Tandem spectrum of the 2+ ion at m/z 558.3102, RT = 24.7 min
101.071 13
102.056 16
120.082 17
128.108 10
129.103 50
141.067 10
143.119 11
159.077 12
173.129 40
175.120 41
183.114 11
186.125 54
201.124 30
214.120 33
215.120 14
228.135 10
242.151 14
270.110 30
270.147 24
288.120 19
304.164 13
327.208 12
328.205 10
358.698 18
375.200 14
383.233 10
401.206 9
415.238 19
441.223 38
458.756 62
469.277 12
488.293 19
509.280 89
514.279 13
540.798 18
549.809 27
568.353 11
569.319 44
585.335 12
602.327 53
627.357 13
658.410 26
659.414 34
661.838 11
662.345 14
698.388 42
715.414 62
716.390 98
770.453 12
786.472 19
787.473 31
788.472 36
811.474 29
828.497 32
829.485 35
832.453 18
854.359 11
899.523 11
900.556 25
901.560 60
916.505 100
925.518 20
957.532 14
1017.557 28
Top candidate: ASELLNLAER
Confidence in the match: very high, 99%
Lower-ranked matches: nothing close
PTMs: none
Chemical formula: C47H82N14O17
Intensity explained: 23%
Bonds covered: 7 of 9
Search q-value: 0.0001
Protein: CRISPR-associated protein Cmr1 (DEACI_0434, A0A8S0Y046)
Protein positions: 163-172
Taxon: Acididesulfobacillus acetoxydans
Measured neutral mass: 1114.606 Da
Order not fixed by the main ion series: A1-S2, N6-L7
Fragment annotation: Imm-E at 102.056, b2-H2O at 141.067, b2 at 159.077, y1 at 175.120, b3-H2O at 270.110, b3 at 288.120, y2 at 304.164, y3 at 375.200, b4 at 401.206, y9-NH3^2 at 514.279, y5 at 602.327, y6-NH3 at 698.388, y6 at 715.414, y7-NH3 at 811.474, y7 at 828.497, y8 at 957.532

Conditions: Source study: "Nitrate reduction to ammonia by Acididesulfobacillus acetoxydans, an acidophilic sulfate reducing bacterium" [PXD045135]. Sample from Acididesulfobacillus acetoxydans. Experimental condition: strain: DSM 29876; material: cells; medium: anoxic basal medium with glycerol and yeast extract; time: mid-exponential phase; treatment: sulfate as electron acceptor (20 mM sulfate). The peptides come from proteins digested with trypsin. Acquisition details: instrument Orbitrap Exploris 480, fragmentation HCD.